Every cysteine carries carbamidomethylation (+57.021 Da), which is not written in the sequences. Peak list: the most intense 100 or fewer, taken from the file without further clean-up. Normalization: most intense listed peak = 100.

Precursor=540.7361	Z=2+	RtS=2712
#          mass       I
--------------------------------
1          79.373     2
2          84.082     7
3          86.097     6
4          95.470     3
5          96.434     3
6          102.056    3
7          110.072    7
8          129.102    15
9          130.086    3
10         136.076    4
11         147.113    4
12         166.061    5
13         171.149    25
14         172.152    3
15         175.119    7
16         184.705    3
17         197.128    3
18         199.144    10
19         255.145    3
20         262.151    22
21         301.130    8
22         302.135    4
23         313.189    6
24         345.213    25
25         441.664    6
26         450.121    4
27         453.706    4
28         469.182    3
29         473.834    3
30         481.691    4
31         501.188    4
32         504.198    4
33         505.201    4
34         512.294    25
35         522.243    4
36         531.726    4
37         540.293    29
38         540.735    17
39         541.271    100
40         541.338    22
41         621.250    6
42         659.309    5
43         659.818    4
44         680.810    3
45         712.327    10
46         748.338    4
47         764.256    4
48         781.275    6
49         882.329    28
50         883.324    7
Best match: VVTCDEDSR
How sure: secure
Molecular formula: C41H69N13O19S | Calculated monoisotopic mass: 1079.4553 Da | Mass error: +2.1 ppm | Explained intensity: 28% | Precursor neutral mass: 1079.458 Da | Order not shown by the fragments: D5-D7
What each peak is:
- y1+, 175.119
- y2+, 262.151
- y5+, 621.250
- y6+, 781.275
- y7+, 882.329
- y7++, 441.664
- b2+, 199.144
- y6-NH3+, 764.256
- a2+, 171.149
- prec-H2O++, 531.726
- prec++, 540.735
- E immonium, 102.056
- a2+ iso1, 172.152

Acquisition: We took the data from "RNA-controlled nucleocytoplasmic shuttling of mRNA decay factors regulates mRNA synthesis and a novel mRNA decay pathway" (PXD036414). The specimen is from Saccharomyces cerevisiae. Sample details: treatment: anti-FLAG pull-down (bait Xrn1-FLAG); extract: SDS-PAGE in-gel tryptic digest. Proteins were cut into peptides with trypsin. Run on Q Exactive, fragmented with HCD.